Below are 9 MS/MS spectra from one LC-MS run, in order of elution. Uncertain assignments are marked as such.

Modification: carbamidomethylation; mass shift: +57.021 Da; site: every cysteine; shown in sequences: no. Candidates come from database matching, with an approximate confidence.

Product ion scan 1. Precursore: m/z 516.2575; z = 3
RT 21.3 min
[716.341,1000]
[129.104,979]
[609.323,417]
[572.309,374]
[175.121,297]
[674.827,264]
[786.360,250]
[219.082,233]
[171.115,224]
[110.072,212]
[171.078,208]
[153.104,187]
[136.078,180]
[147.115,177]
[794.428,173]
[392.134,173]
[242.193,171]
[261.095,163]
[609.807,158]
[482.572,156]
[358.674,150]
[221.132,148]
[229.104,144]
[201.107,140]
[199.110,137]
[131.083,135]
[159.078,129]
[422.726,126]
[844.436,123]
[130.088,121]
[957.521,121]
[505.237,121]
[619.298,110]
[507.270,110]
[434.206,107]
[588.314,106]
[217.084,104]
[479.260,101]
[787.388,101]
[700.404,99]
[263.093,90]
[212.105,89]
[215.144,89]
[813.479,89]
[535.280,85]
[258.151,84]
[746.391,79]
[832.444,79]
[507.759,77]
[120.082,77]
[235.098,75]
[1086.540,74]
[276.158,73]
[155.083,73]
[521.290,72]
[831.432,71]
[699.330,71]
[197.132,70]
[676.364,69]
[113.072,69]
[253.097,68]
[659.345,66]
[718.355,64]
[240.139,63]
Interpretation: TPMMELKPNAGSDR, 99%
PTMs: none
Chemical formula: C63H107N19O22S2
Theoretical neutral mass: 1545.7279 Da
Matched intensity: 31%
Cleavages seen: 8 of 13
Taxon: Homo sapiens
Specificity: one end was not made by the enzyme
What each peak is: 171.115 [a_2], 175.121 [y_1], 199.110 [b_2], 358.674 [y_7^2+], 392.134 [internal-MME], 422.726 [y_8^2+], 434.206 [y_4], 479.260 [y_9^2+], 482.572 [y_13^3+], 505.237 [y_5], 535.280 [y_10-NH3^2+], 674.827 [y_12^2+], 716.341 [y_7], 844.436 [y_8], 957.521 [y_9]

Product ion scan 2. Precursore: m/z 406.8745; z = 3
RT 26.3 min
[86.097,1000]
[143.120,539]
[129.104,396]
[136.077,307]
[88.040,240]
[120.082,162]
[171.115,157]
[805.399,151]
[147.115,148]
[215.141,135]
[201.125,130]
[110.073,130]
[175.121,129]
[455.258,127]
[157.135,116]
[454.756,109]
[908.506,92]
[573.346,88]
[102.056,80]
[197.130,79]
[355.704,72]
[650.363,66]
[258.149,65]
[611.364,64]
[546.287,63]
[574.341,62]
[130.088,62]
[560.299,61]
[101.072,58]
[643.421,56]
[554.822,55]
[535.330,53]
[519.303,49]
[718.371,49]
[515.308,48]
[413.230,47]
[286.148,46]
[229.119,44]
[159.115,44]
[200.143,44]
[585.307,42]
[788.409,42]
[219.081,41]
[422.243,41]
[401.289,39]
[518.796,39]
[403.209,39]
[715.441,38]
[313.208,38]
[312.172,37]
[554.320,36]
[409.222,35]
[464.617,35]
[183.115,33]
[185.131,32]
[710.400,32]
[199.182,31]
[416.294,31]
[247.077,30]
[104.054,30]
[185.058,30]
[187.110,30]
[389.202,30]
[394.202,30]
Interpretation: ALDMEIHAYR, 45% or none of these, 55%
What each peak is: 86.097 [imm(L/I)], 88.040 [imm(D)], 102.056 [imm(E)], 104.054 [imm(M)], 110.073 [imm(H)], 136.077 [imm(Y)], 157.135 [a_2], 175.121 [y_1], 185.131 [b_2], 409.222 [y_3], 546.287 [y_4], 788.409 [y_6]

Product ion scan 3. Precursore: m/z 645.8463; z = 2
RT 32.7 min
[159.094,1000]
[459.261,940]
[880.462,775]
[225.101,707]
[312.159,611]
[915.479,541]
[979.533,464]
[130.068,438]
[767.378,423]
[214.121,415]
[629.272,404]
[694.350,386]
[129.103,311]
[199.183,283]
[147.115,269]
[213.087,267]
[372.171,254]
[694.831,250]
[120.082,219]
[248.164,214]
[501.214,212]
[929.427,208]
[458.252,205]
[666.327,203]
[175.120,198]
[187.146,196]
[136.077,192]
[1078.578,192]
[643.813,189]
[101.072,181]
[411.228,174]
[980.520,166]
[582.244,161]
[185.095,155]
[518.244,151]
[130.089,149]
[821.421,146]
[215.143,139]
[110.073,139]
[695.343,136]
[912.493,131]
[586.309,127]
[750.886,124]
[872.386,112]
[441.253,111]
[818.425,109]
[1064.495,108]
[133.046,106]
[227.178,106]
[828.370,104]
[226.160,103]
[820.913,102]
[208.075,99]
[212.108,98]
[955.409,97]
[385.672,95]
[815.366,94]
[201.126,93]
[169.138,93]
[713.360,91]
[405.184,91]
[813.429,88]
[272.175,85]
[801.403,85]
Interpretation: DPVVLTYQAER, 99%
PTMs: none
Chemical formula: C57H91N15O19
Theoretical neutral mass: 1289.6616 Da
Matched intensity: 24%
Cleavages seen: 6 of 10
Taxon: Homo sapiens
Specificity: one end was not made by the enzyme
What each peak is: 101.072 [imm(Q)], 136.077 [imm(Y)], 175.120 [y_1], 185.095 [a_2], 213.087 [b_2], 312.159 [b_3], 411.228 [b_4], 666.327 [y_5], 767.378 [y_6], 880.462 [y_7], 979.533 [y_8]

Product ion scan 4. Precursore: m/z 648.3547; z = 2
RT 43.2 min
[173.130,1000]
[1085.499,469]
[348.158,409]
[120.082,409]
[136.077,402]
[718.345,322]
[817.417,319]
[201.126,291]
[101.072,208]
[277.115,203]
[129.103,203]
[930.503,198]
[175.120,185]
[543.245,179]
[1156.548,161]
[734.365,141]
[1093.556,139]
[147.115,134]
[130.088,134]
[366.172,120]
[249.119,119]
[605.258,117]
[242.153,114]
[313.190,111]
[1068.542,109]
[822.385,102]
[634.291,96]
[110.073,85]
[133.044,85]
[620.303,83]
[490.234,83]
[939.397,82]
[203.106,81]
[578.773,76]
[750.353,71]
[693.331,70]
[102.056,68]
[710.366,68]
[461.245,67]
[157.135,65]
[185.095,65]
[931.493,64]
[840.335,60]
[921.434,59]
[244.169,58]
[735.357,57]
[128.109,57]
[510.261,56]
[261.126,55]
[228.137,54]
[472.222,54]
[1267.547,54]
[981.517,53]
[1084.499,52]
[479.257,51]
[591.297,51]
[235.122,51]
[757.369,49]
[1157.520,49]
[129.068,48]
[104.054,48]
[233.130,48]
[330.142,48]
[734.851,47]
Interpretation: GAVSGTLTVTDFK, 70% or none of these, 30%
What each peak is: 101.072 [a_2], 120.082 [imm(F)], 129.068 [b_2], 129.103 [y_1-H2O], 130.088 [y_1-NH3], 147.115 [y_1], 228.137 [b_3], 510.261 [y_4], 710.366 [y_6], 981.517 [y_9], 1068.542 [y_10]

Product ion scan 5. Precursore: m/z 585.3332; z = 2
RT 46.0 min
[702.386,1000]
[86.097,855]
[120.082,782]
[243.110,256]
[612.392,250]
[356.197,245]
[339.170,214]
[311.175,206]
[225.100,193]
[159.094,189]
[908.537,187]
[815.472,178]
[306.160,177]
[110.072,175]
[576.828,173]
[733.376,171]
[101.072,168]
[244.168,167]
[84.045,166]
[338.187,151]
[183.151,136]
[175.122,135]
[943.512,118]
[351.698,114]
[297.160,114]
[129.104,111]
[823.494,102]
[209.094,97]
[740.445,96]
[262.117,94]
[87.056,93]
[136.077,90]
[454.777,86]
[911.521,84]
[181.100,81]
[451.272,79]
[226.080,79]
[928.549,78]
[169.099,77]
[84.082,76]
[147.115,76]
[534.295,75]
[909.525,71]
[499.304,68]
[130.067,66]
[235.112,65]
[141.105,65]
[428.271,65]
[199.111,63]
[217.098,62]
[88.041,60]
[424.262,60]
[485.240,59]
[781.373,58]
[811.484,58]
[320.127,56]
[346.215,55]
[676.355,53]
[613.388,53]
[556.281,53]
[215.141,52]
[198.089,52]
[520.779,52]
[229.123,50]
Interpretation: FNPAQPLNIR, 75% or none of these, 25%
What each peak is: 84.045 [imm(Q-NH3)], 86.097 [imm(L/I)], 87.056 [imm(N)], 101.072 [imm(Q)], 120.082 [imm(F)], 175.122 [y_1], 262.117 [b_2], 297.160 [internal-PAQ], 454.777 [y_8^2+], 612.392 [y_5], 740.445 [y_6], 811.484 [y_7], 908.537 [y_8]

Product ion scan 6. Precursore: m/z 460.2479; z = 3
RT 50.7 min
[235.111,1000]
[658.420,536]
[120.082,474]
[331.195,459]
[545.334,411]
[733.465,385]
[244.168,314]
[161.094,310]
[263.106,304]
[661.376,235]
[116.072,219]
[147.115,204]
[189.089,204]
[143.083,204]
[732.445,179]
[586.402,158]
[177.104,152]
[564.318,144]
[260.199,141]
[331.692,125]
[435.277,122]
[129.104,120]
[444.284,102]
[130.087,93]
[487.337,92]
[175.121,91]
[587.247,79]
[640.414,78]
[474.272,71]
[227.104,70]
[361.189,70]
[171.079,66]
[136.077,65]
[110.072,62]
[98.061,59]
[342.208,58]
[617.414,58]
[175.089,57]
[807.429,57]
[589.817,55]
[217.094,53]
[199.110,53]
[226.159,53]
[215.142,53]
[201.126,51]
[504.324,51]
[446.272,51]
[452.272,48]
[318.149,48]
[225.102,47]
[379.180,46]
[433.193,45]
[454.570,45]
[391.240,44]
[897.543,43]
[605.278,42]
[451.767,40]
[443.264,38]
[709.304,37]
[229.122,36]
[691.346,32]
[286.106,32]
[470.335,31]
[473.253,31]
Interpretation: EPHSPGIPEIFR, 80% or none of these, 20%
What each peak is: 110.072 [imm(H)], 120.082 [imm(F)], 175.121 [y_1], 199.110 [a_2], 217.094 [b_4-H2O^2+], 227.104 [b_2], 331.195 [y_5^2+], 433.193 [b_4-H2O], 435.277 [y_3], 454.570 [precursor-NH3^3+], 564.318 [y_4], 605.278 [b_6], 661.376 [y_5]

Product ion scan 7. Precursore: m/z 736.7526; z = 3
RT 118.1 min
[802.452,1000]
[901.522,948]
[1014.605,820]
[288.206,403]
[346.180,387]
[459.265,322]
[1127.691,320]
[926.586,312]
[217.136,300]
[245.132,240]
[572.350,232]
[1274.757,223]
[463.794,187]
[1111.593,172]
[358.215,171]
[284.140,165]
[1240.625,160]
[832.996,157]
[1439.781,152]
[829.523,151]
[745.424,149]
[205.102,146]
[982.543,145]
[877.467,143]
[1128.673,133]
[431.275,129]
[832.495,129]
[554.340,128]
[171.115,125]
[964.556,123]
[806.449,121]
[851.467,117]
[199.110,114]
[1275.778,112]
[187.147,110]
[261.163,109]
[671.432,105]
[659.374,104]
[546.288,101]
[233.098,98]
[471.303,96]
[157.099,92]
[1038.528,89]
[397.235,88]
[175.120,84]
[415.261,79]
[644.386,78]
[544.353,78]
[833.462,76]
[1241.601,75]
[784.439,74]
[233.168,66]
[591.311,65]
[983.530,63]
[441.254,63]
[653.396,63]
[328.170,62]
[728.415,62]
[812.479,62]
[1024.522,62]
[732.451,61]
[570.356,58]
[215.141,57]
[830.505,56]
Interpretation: FPPWIKPADTEPPPLLVYK, 55% or none of these, 45%
What each peak is: 217.136 [a_2], 245.132 [b_2], 415.261 [y_7^2+], 463.794 [y_8^2+], 784.439 [y_14^2+], 812.479 [y_7-NH3], 829.523 [y_7], 926.586 [y_8], 982.543 [y_17^2+], 1439.781 [y_13]

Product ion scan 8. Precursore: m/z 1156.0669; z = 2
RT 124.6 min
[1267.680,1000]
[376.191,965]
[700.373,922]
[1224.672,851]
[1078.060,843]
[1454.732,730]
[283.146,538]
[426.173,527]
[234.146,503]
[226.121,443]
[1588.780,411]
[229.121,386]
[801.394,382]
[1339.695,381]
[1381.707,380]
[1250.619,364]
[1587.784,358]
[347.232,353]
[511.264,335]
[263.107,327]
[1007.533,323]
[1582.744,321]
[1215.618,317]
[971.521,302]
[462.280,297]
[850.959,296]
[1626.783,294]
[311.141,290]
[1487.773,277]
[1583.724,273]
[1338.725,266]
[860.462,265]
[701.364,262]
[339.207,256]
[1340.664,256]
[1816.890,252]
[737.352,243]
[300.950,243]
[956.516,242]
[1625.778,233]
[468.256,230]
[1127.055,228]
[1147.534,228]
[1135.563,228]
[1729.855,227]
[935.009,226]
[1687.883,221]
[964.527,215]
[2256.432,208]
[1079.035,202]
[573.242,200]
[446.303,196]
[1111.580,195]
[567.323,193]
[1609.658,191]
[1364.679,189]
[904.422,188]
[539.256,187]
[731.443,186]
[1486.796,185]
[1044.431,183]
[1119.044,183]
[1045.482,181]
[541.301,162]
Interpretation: IDFYFDENPYFENK[+43.0058]VLSK, 90%
PTMs: carbamylation on K14
Chemical formula: C109H151N23O33
Theoretical neutral mass: 2310.0845 Da
Matched intensity: 29%
Cleavages seen: 11 of 17
Taxon: Homo sapiens
What each peak is: 229.121 [b_2], 234.146 [y_2], 347.232 [y_3], 376.191 [b_3], 446.303 [y_4], 539.256 [b_4], 573.242 [internal-DFYF], 731.443 [y_6], 1007.533 [y_8], 1044.431 [b_8], 1147.534 [precursor-NH3^2+], 1250.619 [y_10-NH3], 1267.680 [y_10], 1364.679 [y_11-NH3], 1381.707 [y_11], 1625.778 [y_13], 1626.783 [y_13 isotope]

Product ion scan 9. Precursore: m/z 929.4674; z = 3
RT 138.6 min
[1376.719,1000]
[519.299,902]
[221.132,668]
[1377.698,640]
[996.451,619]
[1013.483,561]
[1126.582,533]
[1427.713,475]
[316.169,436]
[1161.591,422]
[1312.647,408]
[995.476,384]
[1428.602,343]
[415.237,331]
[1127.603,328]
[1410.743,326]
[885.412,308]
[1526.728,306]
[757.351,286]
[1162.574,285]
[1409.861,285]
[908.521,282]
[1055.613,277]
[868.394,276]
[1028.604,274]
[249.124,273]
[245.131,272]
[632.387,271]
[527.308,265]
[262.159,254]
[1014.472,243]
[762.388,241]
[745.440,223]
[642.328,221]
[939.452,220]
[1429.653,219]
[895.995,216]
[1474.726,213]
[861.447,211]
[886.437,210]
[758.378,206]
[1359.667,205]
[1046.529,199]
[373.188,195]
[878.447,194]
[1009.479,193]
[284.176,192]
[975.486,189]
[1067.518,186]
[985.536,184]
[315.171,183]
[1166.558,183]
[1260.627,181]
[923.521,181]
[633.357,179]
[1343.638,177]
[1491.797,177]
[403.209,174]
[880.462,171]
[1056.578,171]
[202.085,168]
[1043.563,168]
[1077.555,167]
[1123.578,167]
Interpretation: APFVFAEVNADVVDWIQQDDGSVHK, 99%
PTMs: none
Chemical formula: C126H184N32O40
Theoretical neutral mass: 2785.3348 Da
Matched intensity: 31%
Cleavages seen: 14 of 24
Taxon: Homo sapiens
Specificity: one end was not made by the enzyme
What each peak is: 284.176 [y_2], 316.169 [b_3], 415.237 [b_4], 527.308 [y_5], 642.328 [y_6], 757.351 [y_7], 762.388 [b_7], 861.447 [b_8], 868.394 [y_8-NH3], 885.412 [y_8], 975.486 [b_9], 995.476 [y_9-H2O], 996.451 [y_9-NH3], 1013.483 [y_9], 1046.529 [b_10], 1260.627 [b_12], 1312.647 [y_11], 1474.726 [b_14], 1526.728 [y_13]

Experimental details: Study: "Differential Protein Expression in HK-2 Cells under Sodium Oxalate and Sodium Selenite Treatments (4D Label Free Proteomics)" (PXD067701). The biological source of the sample is Homo sapiens. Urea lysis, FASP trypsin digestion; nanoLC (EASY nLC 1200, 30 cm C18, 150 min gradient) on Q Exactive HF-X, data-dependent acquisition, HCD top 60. Recorded for this sample: strain: HK-2; material: cells. Cleaved with trypsin. The peptide ions were fragmented by HCD.